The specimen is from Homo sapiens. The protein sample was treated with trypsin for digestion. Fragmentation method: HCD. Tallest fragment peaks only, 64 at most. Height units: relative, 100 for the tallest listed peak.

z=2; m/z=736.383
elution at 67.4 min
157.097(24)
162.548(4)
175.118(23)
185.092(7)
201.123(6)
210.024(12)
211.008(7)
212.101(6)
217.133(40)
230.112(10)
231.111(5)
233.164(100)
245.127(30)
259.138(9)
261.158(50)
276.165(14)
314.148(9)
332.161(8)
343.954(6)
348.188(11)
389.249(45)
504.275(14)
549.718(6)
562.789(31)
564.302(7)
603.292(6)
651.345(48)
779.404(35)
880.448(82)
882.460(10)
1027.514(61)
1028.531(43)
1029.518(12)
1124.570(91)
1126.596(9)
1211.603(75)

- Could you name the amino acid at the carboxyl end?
  The residue is arginine (R).

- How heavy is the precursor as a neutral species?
  With 1.00728 as the proton mass, (m/z − 1.00728) × 2 = 1470.751 Da.

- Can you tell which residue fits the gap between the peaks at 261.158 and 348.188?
  The gap is 87.030, which matches serine (S), residue mass 87.032.

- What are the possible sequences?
  #1 FISPFTQFN[+0.9840]ITR (99%)

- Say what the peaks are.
  157.10 internal SP-CO; 175.12 y1; 185.09 internal SP; 201.12 internal IS; 212.10 internal TQ-H2O; 217.13 internal PF-CO; 230.11 internal TQ; 233.16 a2; 245.13 internal PF; 259.14 y2-NH3; 261.16 b2; 276.17 y2; 314.15 internal SPF-H2O; 332.16 internal SPF; 348.19 b3; 389.25 y3; 504.28 y4; 562.79 y9²⁺; 651.35 y5; 779.40 y6; 880.45 y7; 1027.51 y8; 1124.57 y9; 1211.60 y10